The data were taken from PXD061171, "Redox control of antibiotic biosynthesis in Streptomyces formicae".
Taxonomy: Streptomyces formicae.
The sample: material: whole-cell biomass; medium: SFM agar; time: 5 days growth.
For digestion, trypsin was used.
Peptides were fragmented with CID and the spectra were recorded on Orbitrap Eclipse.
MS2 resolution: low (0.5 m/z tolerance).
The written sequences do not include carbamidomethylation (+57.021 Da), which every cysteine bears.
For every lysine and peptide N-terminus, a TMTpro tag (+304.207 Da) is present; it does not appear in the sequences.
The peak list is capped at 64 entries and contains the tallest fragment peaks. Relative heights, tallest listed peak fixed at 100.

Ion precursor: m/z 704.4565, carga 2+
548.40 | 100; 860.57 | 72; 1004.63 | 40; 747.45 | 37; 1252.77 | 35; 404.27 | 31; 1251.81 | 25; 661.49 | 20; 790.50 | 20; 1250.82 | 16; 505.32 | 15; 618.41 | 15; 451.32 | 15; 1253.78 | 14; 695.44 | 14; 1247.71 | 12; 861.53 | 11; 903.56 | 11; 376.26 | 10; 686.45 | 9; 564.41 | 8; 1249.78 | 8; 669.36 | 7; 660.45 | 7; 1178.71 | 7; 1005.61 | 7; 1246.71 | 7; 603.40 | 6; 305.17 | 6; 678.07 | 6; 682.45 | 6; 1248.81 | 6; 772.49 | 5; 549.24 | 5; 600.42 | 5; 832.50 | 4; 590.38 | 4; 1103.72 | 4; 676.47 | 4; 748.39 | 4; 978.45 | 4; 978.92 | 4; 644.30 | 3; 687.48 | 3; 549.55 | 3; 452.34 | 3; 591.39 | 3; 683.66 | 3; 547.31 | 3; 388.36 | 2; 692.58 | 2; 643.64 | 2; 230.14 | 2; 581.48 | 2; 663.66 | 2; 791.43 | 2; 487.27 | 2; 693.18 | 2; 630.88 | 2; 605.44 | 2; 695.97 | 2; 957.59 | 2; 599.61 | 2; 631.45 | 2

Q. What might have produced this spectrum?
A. VTIEIPK
Estimated confidence: 0.99

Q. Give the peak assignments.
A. 376.26 a1 | 404.27 b1 | 451.32 y1 | 487.27 b2-H2O | 505.32 b2 | 548.40 y2 | 549.24 y2 isotope | 590.38 a3 | 600.42 b3-H2O | 618.41 b3 | 661.49 y3 | 695.44 parent-H2O²⁺ | 747.45 b4 | 748.39 b4 isotope | 772.49 y4-H2O | 790.50 y4 | 791.43 y4 isotope | 832.50 a5 | 860.57 b5 | 861.53 b5 isotope | 903.56 y5 | 957.59 b6 | 1004.63 y6 | 1005.61 y6 isotope

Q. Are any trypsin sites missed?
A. Count: 0.

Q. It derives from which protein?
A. Inorganic pyrophosphatase (ppa, A0ABY3WD95), residues 5 to 11.